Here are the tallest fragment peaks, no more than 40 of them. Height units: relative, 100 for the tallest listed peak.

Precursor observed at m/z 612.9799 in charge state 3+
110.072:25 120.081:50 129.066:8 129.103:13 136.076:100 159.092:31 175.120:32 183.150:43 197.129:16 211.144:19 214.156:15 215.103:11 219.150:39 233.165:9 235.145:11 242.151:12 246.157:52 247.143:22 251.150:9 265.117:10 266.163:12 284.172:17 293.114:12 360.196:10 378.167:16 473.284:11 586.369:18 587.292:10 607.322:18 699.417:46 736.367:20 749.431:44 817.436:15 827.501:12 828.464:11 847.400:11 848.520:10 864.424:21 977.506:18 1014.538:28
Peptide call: QIYEASNTLAWYLHK - 60%
Peak annotations:
110.072 25 imm H
120.081 50 unassigned
129.066 8 unassigned
129.103 13 y1-H2O
136.076 100 imm Y
159.092 31 imm W
175.120 32 unassigned
183.150 43 unassigned
197.129 16 unassigned
211.144 19 unassigned
214.156 15 a2
215.103 11 unassigned
219.150 39 unassigned
233.165 9 unassigned
235.145 11 unassigned
242.151 12 b2
246.157 52 unassigned
247.143 22 unassigned
251.150 9 unassigned
265.117 10 unassigned
266.163 12 y2-H2O
284.172 17 y2
293.114 12 unassigned
360.196 10 unassigned
378.167 16 unassigned
473.284 11 unassigned
586.369 18 unassigned
587.292 10 b5-H2O
607.322 18 unassigned
699.417 46 unassigned
736.367 20 unassigned
749.431 44 unassigned
817.436 15 y6
827.501 12 unassigned
828.464 11 unassigned
847.400 11 unassigned
848.520 10 unassigned
864.424 21 unassigned
977.506 18 unassigned
1014.538 28 y8-NH3

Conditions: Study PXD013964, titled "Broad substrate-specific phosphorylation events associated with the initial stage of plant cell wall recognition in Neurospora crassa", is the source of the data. Species: Neurospora crassa. Sample details: strain: FGSC 2489; genotype: wild type; medium: Vogel's salts, pre-grown on 2% sucrose; treatment: cellobiose; dose: 0.5%; time: 2 minute. Digestion was done with trypsin. The instrument in this experiment was Q Exactive.